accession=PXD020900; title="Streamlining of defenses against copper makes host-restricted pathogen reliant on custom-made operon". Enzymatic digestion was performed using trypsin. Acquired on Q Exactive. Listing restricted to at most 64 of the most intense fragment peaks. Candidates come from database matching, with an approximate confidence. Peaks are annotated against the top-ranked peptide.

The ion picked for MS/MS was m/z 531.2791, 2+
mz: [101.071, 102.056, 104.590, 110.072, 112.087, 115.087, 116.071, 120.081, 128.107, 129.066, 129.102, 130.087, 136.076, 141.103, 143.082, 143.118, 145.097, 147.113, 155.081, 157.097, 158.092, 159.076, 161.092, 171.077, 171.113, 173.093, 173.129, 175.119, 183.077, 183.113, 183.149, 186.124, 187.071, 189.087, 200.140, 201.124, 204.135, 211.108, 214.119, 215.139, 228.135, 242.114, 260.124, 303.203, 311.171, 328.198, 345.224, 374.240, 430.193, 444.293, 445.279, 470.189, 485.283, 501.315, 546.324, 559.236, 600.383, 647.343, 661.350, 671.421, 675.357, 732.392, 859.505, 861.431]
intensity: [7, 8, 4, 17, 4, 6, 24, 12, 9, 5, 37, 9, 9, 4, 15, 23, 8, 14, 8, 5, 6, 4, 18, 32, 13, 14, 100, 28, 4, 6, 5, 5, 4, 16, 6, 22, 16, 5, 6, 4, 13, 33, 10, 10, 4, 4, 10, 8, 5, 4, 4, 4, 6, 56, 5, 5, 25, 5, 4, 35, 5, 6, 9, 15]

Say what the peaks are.
147.11 -> y1, 204.14 -> y2, 303.20 -> y3, 374.24 -> y4, 445.28 -> y5, 546.32 -> y6, 661.35 -> y7, 732.39 -> y8, 861.43 -> y9, 201.12 -> b2, 129.10 -> y1-H2O, 130.09 -> y1-NH3, 186.12 -> y2-H2O, 183.11 -> b2-H2O, 173.13 -> a2, 228.14 -> AVG internal, 102.06 -> imm(E)

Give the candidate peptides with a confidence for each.
1. SIEADTAAVGK, secure, 99%

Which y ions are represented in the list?
y1, y2, y3, y4, y5, y6, y7, y8 and y9.

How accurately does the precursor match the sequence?
The m/z calculates to 531.2773, so the error is +3.4 ppm.

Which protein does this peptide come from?
UbiC transcription regulator-associated domain protein (L490_4936, A0ABR4RFT8), residues 30 to 40.